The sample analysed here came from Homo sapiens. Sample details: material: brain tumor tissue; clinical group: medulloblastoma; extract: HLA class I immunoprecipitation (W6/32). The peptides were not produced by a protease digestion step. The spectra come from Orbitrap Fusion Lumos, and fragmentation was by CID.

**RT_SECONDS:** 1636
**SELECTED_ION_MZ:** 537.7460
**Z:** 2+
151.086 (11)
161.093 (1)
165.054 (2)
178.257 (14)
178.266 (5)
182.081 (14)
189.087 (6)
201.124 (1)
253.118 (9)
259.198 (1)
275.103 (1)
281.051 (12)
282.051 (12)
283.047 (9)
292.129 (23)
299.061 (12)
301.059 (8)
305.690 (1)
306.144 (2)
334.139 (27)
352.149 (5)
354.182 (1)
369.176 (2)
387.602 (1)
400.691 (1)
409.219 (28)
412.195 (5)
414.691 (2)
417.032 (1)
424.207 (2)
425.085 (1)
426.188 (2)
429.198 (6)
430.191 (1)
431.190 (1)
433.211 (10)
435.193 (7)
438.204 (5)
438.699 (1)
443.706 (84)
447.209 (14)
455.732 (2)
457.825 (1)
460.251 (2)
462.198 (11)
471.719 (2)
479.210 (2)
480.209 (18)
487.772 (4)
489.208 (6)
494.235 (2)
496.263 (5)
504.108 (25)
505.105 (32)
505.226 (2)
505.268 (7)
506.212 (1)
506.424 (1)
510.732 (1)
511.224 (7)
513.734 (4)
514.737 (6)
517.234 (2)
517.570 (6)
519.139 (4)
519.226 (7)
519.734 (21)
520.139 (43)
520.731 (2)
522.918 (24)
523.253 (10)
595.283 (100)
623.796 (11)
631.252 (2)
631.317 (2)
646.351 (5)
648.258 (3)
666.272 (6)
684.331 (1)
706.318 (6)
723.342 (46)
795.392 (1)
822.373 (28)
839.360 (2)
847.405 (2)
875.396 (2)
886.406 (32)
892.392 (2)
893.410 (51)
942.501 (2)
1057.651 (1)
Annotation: 182.081 -> y1 +Y | 253.118 -> y2 +A | 409.219 -> y3 +R | 595.283 -> y5 +GE | 723.342 -> y6 +Q | 886.406 -> y7 +Y | 443.706 -> y7 2+ | 494.235 -> y8 2+ +T | 189.087 -> b2 +ST | 352.149 -> b3 +Y | 480.209 -> b4 +Q | 666.272 -> b6 +GE | 822.373 -> b7 +R | 893.410 -> b8 +A | 447.209 -> b8 2+ | 706.318 -> y6-NH3 | 435.193 -> y7-NH3 2+ | 334.139 -> b3-H2O | 462.198 -> b4-H2O | 648.258 -> b6-H2O | 875.396 -> b8-H2O | 438.204 -> b8-H2O 2+ | 438.699 -> b8-NH3 2+ | 161.093 -> a2 | 292.129 -> int YQ
Candidates:
1) STYQGERAY, probability 0.99
Modified residues: none; Chemical formula: C46H67N13O17; Theoretical neutral mass: 1073.4778 Da; Precursor mass error: -0.3 ppm; Matched intensity: 58%; Precursor neutral mass: 1073.477 Da